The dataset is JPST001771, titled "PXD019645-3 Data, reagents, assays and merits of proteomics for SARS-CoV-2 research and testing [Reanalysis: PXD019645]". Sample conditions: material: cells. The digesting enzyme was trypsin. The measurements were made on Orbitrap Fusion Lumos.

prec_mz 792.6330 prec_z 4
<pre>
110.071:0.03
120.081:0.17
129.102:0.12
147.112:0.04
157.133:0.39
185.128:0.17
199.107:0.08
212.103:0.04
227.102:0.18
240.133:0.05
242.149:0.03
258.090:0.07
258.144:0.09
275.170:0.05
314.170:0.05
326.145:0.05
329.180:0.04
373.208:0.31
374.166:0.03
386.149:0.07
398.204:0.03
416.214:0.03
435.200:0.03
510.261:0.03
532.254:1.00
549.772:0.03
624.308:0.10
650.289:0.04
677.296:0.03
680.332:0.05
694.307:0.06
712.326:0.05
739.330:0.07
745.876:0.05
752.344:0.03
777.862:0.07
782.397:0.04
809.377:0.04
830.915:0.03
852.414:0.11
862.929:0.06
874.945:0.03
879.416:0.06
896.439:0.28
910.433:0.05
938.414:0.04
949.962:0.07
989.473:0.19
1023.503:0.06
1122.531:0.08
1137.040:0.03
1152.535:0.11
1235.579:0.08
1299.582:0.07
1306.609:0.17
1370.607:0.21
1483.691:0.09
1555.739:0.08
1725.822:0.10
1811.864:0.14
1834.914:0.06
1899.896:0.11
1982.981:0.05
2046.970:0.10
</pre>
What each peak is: 147.112 (y1); 373.208 (y3); 510.261 (y4); 624.308 (y5); 739.330 (y6); 852.414 (y7); 989.473 (y8); 1152.535 (y9); 1299.582 (y10); 650.289 (y10²⁺); 1370.607 (y11); 1483.691 (y12); 777.862 (y13²⁺); 862.929 (y15²⁺); 1811.864 (y16); 949.962 (y17²⁺); 1023.503 (y18²⁺); 185.128 (b2); 314.170 (b3); 782.397 (b7); 896.439 (b8); 1122.531 (b10); 129.102 (y1-H2O); 258.144 (y2-H2O); 1235.579 (y10-CH4SO); 1306.609 (y11-CH4SO); 677.296 (y11-NH3²⁺); 830.915 (y15-CH4SO²⁺); 879.416 (b8-NH3); 157.133 (a2); 199.107 (int(PE-CO)); 212.103 (int(PN)); 227.102 (int(PE)); 242.149 (int(GLA)); 326.145 (int(PNN)); 329.180 (int(SGLA)); 374.166 (int(PEF)); 110.071 (imm. H); 120.081 (imm. F)
Putative peptide: ALEEKPNNPEFSSGLAIAM[Oxidation]YHLDNHPEK (very strong, 99%)
Chemical formula: C139H211N37O46S; Precursor mass error: -0.0 ppm; Matched intensity: 64%; Bond coverage: 20 of 27; Observed mass: 3166.503 Da; Residues whose order the peaks leave open: A1-L2, E4-N7, P9-E10, G14-L15, P26-E27